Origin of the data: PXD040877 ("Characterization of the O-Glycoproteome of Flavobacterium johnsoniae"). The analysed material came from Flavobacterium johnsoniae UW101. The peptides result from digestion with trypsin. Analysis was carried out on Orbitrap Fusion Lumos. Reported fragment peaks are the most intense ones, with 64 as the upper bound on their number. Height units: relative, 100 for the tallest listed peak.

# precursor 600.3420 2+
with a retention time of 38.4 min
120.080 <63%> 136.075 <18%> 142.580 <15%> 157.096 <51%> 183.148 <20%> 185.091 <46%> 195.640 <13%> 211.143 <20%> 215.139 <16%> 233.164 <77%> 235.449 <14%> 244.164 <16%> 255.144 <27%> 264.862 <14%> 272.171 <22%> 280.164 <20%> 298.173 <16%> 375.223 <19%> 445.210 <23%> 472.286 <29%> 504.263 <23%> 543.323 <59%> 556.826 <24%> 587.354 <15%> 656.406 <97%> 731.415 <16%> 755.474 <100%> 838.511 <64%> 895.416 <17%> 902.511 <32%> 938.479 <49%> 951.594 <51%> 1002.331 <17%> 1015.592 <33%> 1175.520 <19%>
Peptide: SPLM(ox)VLASLPR, probability 99%
Mods: oxidation on M4
Formula: C53H94N14O15S
Calculated monoisotopic mass: 1198.6744 Da
Mass error: -4.1 ppm
Intensity explained: 64%
Cleavages seen: 8 of 10
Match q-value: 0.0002
Protein: Alpha-2-macroglobulin domain protein (Fjoh_1529, A5FJR3)
Species: Flavobacterium johnsoniae
Measured neutral mass: 1198.669 Da
Residues whose order the peaks leave open: S8-L9, P10-R11
Fragment annotation:
120.080 <63%>[n/a] 136.075 <18%>[n/a] 142.580 <15%>[n/a] 157.096 <51%>[a2] 183.148 <20%>[internal PL-CO] 185.091 <46%>[b2] 195.640 <13%>[n/a] 211.143 <20%>[internal PL] 215.139 <16%>[n/a] 233.164 <77%>[n/a] 235.449 <14%>[n/a] 244.164 <16%>[n/a] 255.144 <27%>[y2-NH3] 264.862 <14%>[n/a] 272.171 <22%>[y2] 280.164 <20%>[b3-H2O] 298.173 <16%>[b3] 375.223 <19%>[n/a] 445.210 <23%>[b4] 472.286 <29%>[y4] 504.263 <23%>[n/a] 543.323 <59%>[y5] 556.826 <24%>[y10 2+] 587.354 <15%>[n/a] 656.406 <97%>[y6] 731.415 <16%>[n/a] 755.474 <100%>[y7] 838.511 <64%>[y8-CH4SO] 895.416 <17%>[n/a] 902.511 <32%>[y8] 938.479 <49%>[n/a] 951.594 <51%>[y9-CH4SO] 1002.331 <17%>[n/a] 1015.592 <33%>[y9] 1175.520 <19%>[n/a]